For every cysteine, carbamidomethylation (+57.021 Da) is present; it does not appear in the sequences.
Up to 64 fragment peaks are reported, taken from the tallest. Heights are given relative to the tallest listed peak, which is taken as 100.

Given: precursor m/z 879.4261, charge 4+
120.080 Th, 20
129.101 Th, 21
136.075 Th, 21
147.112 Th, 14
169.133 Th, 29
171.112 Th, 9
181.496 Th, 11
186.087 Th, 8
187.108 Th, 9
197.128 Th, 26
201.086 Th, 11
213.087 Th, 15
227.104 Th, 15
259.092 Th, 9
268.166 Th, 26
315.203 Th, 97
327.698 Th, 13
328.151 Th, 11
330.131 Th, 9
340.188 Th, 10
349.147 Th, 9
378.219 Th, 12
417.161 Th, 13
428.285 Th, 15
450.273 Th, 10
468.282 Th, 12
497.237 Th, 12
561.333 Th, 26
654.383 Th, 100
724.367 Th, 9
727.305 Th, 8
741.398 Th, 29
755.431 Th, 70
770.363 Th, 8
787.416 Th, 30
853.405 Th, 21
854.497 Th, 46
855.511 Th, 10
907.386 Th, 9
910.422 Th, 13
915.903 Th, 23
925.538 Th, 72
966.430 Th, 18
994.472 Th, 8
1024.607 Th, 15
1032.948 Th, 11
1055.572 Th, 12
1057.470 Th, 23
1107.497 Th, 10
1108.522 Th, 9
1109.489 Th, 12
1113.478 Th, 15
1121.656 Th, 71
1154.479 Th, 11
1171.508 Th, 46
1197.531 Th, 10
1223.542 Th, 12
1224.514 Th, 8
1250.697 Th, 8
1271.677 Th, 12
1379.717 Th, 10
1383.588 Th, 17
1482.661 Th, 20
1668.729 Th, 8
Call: KFFETAEGM[Oxidation]NPDVGQYFSAEEPVAVTPEIPAK
Chance of being right: 0.99
Molecular formula: C159H236N36O52S; Cleavages seen: 19 of 31; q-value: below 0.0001; Neutral mass: 3513.675 Da; Residues the ladder does not order: K1-A6, P11-D12, G14-Y16, F17-S18, A19-E20, P27-E28, P30-A31
Matched peaks: 147.112 = y1, 315.203 = y3, 428.285 = y4, 654.383 = y6, 327.698 = y6^2, 755.431 = y7, 378.219 = y7^2, 854.497 = y8, 925.538 = y9, 1024.607 = y10, 1121.656 = y11, 561.333 = y11^2, 1250.697 = y12, 724.367 = b6, 853.405 = b7, 910.422 = b8, 1057.470 = b9, 1171.508 = b10, 1383.588 = b12, 1482.661 = b13, 915.903 = b16^2, 1032.948 = b18^2, 1197.531 = b21^2, 129.101 = y1-H2O, 1154.479 = b10-NH3, 907.386 = b16-NH3^2, 169.133 = int. PV-CO, 171.112 = int. VA, 186.087 = int. GQ, 197.128 = int. PV, 201.086 = int. AE, 213.087 = int. PD, 227.104 = int. EP, 259.092 = int. EE, 268.166 = int. PVA, 328.151 = int. TPE, 330.131 = int. AEE, 340.188 = int. PEI, 417.161 = int. SAEE, 468.282 = int. PVAVT, 497.237 = int. PDVGQ, 120.080 = F immonium, 136.075 = Y immonium

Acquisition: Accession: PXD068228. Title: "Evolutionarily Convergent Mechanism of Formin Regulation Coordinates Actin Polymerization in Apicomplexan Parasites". In terms of species, the sample is from Toxoplasma gondii ME49. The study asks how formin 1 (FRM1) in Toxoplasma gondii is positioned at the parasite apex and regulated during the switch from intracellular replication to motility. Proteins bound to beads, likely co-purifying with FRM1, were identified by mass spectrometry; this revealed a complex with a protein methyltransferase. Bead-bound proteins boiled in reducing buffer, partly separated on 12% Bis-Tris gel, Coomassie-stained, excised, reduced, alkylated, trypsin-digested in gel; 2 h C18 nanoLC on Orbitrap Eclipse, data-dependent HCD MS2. Protein cleavage by trypsin. Instrument of acquisition: Orbitrap Eclipse.